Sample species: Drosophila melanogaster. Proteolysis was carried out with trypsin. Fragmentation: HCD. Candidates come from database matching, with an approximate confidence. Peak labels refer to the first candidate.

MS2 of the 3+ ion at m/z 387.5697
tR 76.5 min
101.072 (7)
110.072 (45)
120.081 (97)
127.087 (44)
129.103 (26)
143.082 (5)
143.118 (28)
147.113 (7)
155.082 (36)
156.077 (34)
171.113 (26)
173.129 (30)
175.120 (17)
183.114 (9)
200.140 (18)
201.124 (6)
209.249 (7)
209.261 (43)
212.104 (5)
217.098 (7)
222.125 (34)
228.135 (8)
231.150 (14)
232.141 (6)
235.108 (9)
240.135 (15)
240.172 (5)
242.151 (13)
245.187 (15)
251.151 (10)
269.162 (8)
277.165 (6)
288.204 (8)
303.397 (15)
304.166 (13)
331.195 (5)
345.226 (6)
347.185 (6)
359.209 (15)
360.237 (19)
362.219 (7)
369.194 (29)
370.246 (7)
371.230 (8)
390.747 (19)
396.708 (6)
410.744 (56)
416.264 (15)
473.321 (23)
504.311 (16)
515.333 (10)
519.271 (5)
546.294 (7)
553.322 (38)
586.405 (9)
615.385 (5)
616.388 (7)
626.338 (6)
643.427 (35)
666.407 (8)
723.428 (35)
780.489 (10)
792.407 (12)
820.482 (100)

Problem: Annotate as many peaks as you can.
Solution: 101.072 imm(Q); 110.072 imm(H); 143.118 a2; 171.113 b2; 175.120 y1; 228.135 int GAV; 242.151 b3; 277.165 y4++; 288.204 y2; 362.219 y6++; 410.744 y7++; 416.264 y3; 553.322 y4; 666.407 y5; 723.428 y6; 820.482 y7

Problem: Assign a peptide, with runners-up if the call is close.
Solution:
1) IGAVPGIHQLR | 99%

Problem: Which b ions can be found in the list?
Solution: b2 and b3.

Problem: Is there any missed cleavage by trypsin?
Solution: No missed cleavages.